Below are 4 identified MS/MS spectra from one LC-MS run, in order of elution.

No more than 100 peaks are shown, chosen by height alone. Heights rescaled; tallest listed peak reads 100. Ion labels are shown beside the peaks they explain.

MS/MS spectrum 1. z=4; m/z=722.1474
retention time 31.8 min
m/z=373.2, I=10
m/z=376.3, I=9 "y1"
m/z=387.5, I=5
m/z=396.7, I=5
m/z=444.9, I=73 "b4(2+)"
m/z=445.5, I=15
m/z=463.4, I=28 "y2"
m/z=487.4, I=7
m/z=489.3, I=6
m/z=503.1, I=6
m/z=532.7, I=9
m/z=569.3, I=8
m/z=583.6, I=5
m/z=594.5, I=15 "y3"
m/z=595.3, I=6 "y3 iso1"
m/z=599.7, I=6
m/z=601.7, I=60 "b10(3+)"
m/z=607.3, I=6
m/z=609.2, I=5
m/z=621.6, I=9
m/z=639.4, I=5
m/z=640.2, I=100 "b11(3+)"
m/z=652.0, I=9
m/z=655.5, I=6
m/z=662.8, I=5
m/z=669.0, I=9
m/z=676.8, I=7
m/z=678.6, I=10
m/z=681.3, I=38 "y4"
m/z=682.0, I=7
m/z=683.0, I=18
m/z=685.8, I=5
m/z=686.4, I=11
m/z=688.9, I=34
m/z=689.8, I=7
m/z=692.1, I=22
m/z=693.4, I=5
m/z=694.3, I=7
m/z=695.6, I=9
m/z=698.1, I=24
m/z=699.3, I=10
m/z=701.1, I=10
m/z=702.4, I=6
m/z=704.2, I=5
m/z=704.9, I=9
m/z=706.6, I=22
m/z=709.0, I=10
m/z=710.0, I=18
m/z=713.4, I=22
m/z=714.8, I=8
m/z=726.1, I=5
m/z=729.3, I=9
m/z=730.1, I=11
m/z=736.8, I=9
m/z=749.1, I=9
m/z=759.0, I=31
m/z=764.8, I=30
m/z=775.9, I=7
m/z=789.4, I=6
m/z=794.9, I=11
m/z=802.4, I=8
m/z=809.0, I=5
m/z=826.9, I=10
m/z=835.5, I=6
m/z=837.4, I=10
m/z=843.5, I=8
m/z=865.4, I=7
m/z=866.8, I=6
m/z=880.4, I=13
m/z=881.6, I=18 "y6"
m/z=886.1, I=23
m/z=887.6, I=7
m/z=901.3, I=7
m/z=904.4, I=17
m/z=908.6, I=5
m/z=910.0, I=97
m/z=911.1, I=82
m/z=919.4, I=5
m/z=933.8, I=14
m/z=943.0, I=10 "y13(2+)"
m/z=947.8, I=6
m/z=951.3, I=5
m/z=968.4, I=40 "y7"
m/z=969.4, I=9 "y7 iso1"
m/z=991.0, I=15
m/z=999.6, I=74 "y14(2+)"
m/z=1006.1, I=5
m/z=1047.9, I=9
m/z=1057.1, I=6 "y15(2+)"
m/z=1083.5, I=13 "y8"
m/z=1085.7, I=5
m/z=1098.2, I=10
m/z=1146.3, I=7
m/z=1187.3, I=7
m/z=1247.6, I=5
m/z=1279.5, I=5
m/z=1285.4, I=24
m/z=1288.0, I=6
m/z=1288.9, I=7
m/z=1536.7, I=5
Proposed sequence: [TMT6plex]-GK[TMT6plex]EDISQNK[TMT6plex]DDSSLSMSK[TMT6plex] 99%

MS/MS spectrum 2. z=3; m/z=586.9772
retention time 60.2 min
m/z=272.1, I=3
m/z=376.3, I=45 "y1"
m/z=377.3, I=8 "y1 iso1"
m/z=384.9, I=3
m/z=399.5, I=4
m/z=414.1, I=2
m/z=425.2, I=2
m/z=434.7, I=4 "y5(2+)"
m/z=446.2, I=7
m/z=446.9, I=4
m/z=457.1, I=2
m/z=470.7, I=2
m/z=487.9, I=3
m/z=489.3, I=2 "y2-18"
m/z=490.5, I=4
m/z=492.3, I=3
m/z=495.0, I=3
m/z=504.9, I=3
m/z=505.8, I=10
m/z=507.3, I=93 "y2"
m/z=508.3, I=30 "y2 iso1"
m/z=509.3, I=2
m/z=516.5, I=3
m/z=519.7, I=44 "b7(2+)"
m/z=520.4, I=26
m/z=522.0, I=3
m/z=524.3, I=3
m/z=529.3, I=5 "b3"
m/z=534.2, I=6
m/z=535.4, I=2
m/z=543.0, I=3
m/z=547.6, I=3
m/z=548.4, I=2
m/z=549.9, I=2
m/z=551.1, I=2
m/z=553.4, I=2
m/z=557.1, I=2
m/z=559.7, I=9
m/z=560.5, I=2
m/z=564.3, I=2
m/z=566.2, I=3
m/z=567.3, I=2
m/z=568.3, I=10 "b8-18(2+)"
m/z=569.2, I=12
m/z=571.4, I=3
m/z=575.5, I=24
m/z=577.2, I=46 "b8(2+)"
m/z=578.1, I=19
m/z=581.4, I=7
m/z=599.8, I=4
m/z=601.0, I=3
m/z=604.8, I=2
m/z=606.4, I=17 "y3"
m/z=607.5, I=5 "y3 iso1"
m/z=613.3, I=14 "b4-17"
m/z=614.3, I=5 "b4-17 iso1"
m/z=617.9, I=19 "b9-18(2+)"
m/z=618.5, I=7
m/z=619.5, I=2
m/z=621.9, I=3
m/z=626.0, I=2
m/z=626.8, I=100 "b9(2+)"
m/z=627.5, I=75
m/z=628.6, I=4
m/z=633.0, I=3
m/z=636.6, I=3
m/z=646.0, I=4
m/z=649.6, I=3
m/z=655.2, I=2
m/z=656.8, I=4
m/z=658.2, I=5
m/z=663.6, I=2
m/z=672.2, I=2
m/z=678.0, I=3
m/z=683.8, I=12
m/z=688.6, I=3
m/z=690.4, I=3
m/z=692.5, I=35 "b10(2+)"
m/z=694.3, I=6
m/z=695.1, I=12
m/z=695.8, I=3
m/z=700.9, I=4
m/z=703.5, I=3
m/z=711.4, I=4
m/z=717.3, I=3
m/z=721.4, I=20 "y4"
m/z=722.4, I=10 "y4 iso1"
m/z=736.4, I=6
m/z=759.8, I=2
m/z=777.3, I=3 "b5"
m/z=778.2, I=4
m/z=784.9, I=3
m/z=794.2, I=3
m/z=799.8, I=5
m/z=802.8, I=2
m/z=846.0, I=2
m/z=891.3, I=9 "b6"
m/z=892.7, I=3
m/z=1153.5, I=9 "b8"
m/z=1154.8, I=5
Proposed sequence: [TMT6plex]-ALDTM[Oxidation]NFDVMK[TMT6plex] 99%

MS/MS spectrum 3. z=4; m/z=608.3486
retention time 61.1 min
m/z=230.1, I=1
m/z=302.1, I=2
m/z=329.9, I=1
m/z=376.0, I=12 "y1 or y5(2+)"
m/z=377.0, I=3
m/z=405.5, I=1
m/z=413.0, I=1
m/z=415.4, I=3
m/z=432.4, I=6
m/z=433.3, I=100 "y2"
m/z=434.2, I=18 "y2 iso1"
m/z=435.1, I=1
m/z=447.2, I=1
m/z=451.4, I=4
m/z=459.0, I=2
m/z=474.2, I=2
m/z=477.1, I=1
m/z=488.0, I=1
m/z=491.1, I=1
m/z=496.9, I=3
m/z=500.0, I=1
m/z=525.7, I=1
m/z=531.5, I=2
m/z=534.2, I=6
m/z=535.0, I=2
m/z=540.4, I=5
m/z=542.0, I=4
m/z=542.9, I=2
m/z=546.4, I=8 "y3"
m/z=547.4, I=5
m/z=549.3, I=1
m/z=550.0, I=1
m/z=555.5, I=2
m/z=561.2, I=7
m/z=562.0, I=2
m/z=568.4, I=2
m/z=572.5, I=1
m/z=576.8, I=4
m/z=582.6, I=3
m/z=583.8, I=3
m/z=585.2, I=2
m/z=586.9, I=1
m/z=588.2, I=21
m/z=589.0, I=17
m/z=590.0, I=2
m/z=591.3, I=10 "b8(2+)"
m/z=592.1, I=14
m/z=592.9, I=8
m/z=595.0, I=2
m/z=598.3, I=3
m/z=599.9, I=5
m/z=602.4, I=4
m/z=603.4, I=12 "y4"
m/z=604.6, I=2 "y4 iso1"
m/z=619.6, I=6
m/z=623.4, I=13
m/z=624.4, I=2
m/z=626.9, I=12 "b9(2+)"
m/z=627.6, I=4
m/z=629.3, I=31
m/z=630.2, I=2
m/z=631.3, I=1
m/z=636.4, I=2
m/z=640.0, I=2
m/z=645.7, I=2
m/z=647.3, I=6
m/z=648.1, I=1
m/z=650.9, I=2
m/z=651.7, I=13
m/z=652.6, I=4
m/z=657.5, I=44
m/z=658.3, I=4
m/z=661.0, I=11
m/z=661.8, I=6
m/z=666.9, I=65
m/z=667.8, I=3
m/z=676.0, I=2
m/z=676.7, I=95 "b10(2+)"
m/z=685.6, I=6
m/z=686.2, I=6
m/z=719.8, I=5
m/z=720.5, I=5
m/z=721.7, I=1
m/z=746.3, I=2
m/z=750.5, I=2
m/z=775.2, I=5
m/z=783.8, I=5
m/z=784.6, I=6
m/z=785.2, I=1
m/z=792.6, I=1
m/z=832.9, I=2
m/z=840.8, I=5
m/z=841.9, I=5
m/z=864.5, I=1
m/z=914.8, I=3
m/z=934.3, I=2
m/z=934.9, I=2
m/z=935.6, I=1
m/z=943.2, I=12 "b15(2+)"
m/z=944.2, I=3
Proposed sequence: [TMT6plex]-VRPLNC[Carbamidomethyl]IVAVSQNM[Oxidation]GIGK[TMT6plex] 99%

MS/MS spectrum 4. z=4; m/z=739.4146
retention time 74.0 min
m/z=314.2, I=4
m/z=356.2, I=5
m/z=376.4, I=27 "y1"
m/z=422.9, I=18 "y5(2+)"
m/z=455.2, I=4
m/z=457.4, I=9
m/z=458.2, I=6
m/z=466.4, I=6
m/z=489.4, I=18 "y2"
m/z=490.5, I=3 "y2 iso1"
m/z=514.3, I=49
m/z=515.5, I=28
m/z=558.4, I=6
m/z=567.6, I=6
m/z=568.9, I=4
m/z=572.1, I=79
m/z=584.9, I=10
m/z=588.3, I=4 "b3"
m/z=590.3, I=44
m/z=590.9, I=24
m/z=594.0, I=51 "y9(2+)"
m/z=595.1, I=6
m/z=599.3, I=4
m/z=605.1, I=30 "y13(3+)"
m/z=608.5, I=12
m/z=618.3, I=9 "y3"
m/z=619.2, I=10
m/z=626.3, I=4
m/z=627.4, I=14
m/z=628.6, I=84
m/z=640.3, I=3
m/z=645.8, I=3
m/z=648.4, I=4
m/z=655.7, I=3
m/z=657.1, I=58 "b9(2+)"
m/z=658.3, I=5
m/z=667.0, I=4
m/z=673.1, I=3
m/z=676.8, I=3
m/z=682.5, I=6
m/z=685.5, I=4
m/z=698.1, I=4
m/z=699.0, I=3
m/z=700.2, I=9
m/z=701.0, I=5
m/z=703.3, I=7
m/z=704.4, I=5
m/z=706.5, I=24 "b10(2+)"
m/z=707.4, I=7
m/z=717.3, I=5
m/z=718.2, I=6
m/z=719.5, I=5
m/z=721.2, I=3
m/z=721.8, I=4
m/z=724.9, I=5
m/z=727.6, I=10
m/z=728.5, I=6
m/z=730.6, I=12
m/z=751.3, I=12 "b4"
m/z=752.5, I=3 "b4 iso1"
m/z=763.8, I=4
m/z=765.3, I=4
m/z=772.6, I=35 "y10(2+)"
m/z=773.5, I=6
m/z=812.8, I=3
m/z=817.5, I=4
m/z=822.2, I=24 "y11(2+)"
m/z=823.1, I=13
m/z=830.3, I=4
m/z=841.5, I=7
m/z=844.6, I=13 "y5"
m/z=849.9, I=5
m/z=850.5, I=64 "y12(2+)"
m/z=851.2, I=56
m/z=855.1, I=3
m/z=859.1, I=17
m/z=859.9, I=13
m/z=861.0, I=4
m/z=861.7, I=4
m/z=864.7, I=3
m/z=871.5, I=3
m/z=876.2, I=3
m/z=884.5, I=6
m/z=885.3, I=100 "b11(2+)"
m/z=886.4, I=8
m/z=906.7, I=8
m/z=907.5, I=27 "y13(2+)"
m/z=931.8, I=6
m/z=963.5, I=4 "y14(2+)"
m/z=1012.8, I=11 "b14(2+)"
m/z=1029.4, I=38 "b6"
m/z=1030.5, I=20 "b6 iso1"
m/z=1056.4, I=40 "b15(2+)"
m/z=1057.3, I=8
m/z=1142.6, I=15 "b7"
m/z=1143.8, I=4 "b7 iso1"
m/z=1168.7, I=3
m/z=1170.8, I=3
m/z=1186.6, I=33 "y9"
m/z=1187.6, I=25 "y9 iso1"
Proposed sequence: [TMT6plex]-ETQYYDILGVK[TMT6plex]PSASPEEIK[TMT6plex] 99%

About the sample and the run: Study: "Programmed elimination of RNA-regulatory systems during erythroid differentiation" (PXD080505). Organisms in this study: Homo sapiens and Mus musculus. The sample: material: sorted blood reticulocytes; method: TMT multiplexed, SPS-MS3 with FAIMS; fraction: BPRP fraction 06. Proteins were cut into peptides with trypsin. Fragmentation technique: CID. Expect fragment mass errors of up to 0.5 m/z.